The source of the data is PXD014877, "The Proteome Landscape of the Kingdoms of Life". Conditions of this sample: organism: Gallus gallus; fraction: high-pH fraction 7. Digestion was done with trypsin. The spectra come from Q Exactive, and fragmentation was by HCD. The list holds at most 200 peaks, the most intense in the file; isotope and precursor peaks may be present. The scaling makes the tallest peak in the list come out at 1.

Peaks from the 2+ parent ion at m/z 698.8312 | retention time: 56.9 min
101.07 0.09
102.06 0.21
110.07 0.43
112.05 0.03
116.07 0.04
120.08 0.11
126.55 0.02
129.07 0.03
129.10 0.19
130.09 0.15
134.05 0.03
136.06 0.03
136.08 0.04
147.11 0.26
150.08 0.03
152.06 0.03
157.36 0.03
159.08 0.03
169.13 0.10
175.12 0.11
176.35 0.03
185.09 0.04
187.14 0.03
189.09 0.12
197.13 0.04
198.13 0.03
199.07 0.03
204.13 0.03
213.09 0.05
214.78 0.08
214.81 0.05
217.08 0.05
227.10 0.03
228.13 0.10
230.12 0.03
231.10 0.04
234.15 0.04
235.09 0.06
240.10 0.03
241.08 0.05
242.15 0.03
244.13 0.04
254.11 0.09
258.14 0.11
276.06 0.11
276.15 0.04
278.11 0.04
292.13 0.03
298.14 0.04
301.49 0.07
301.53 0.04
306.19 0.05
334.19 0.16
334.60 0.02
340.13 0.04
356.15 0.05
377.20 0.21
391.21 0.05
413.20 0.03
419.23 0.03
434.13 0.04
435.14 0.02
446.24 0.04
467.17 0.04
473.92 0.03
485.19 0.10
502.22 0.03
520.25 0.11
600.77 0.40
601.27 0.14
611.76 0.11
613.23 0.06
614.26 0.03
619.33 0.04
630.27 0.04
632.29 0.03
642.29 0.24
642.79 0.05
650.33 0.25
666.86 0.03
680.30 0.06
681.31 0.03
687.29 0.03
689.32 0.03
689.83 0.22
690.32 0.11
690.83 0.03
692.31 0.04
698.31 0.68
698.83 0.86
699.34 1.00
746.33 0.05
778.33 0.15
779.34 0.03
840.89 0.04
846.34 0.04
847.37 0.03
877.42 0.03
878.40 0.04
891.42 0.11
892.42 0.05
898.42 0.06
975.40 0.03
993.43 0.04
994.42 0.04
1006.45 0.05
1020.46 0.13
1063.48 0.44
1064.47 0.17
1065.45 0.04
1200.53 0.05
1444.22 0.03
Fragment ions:
| m/z | ion |
|---|---|
| 147.11 | y1 |
| 276.15 | y2 |
| 377.20 | y3 |
| 619.33 | y5 |
| 877.42 | y7 |
| 1006.45 | y8 |
| 1063.48 | y9 |
| 1200.53 | y10 |
| 600.77 | y10^2 |
| 197.13 | b2 |
| 334.19 | b3 |
| 391.21 | b4 |
| 520.25 | b5 |
| 778.33 | b7 |
| 891.42 | b8 |
| 1020.46 | b9 |
| 129.10 | y1-18 |
| 130.09 | y1-17 |
| 258.14 | y2-18 |
| 169.13 | a2 |
| 306.19 | a3 |
| 689.83 | precursor-18^2 |
| 690.32 | precursor-17^2 |
| 698.83 | precursor^2 |
| 213.09 | int ET-18 |
| 231.10 | int ET |
| 102.06 | imm(E) |
| 110.07 | imm(H) |
| 601.27 | y10^2+i |
| 690.83 | precursor-17^2+i |
| 699.34 | precursor^2+i |
| 779.34 | b7+i |
| 892.42 | b8+i |
Proposed peptide: [Delta:H(2)C(2)]-LGHGEEELETEK
Confidence: tentative
Measured neutral mass: 1395.648 Da